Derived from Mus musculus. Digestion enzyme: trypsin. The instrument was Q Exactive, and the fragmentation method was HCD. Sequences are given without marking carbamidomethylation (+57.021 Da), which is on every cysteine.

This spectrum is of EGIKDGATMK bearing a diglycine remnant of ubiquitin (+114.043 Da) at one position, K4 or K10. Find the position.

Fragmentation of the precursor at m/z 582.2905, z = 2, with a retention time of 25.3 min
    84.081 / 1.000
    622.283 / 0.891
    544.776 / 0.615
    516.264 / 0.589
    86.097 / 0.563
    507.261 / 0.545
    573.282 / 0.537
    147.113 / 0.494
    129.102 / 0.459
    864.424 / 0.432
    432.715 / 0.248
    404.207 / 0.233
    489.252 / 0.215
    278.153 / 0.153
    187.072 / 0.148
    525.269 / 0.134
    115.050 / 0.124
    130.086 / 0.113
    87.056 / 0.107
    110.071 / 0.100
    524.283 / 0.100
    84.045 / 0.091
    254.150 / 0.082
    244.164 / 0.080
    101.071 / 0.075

The modification must be on K4, not on K10, to fit y1 at 147.113, y5 at 507.261 and y6 at 622.283. K4 carries the modification: EGIK(gg)DGATMK.

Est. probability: 99%
Ion assignments: imm. E-H2O at 84.045, imm. K-NH3 at 84.081, imm. L/I at 86.097, y1-H2O at 129.102, y1-NH3 at 130.086, y1 at 147.113, b2 at 187.072, y2 at 278.153, y7++ at 432.715, y8++ at 489.252, y5 at 507.261, b4-H2O at 524.283, b4-NH3 at 525.269, precursor-H2O++ at 573.282, y6 at 622.283, y7 at 864.424